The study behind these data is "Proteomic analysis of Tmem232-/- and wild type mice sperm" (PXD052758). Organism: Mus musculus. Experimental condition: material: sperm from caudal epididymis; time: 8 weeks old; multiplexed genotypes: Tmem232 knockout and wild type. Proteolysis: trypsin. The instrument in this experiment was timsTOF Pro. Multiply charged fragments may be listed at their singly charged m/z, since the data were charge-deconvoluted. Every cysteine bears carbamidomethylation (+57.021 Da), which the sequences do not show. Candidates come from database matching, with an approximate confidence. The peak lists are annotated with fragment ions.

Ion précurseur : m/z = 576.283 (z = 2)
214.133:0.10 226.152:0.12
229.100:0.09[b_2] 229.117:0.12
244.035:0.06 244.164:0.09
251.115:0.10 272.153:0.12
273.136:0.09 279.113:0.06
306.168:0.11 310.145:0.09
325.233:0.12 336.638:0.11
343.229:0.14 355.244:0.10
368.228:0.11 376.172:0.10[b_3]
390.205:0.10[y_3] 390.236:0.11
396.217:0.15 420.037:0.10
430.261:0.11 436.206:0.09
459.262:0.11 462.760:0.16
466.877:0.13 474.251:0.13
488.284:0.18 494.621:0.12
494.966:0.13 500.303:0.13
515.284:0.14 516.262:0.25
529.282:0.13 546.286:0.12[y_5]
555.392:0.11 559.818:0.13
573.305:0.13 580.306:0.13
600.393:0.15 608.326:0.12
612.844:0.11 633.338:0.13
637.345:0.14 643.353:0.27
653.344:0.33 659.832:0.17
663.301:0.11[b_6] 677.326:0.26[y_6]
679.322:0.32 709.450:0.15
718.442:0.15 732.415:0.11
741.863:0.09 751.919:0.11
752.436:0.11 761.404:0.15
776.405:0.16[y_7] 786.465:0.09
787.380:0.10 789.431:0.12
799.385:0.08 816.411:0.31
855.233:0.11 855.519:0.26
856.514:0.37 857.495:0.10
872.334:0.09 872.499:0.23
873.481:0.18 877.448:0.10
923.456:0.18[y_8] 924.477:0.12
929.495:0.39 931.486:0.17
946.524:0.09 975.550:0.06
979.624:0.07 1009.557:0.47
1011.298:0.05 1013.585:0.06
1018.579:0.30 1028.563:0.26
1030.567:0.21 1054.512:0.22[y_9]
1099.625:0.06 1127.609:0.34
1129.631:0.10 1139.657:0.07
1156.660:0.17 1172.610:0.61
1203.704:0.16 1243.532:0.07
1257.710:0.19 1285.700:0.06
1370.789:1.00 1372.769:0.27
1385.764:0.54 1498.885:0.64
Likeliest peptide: PMFVMGVNEK (confidence 90%)
Modifications: none | Elemental formula: C51H82N12O14S2 | Explained intensity: 8% | Protein's organism: Mus musculus | Measured neutral mass: 1150.551 Da